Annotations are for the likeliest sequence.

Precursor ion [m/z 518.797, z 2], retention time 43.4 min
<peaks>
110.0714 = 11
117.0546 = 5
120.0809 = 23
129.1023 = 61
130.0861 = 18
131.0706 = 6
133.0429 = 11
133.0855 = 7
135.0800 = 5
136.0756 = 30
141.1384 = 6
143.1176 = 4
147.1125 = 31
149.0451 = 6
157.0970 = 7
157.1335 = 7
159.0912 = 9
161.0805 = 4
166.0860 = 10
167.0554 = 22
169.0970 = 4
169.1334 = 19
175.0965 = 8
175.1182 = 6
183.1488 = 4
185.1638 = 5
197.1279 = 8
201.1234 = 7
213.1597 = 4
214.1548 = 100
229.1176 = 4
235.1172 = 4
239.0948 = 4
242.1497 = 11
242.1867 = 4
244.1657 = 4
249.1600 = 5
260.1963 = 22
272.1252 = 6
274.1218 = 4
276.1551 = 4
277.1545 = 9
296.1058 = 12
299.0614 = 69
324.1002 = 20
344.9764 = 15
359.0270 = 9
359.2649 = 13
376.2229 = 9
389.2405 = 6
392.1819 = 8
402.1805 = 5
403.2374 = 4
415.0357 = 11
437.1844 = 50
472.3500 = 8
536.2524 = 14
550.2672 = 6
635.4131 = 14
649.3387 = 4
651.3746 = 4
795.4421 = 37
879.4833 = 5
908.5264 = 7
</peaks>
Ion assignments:
- 147.1125: y1
- 260.1963: y2
- 359.2649: y3
- 472.3500: y4
- 635.4131: y5
- 795.4421: y6
- 908.5264: y7
- 242.1497: b2
- 402.1805: b3
- 129.1023: y1-H2O
- 130.0861: y1-NH3
- 242.1867: y2-H2O
- 214.1548: a2
- 376.2229: internal-YLV
- 437.1844: internal-LC(cam)Y
- 536.2524: internal-C(cam)YLV
- 550.2672: internal-LC(cam)YL
- 133.0429: Imm-C(cam)
- 136.0756: Imm-Y
Suggested sequence: (cam)-ALC(cam)YLVLK
Probability correct: 85%
Also possible: anything else, probability 15%
Theoretical neutral mass: 1035.5787 Da; Matched intensity: 52%; Bond coverage: 7 of 7; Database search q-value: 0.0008; Protein: Mitochondrial import receptor subunit TOM34 (TOMM34, Q15785); Location: 234-241; Organism: Homo sapiens; Observed mass: 1035.579 Da; Order not shown by the fragments: none

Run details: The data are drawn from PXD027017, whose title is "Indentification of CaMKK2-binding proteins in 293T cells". The material is from Homo sapiens. Sample conditions: strain: HEK293T; material: cells; genotype: Flag empty vector; treatment: pull-down control (Flag empty vector); extract: anti-Flag immunoprecipitate. Enzyme: trypsin. For these measurements the instrument was Q Exactive and fragmentation was done by HCD.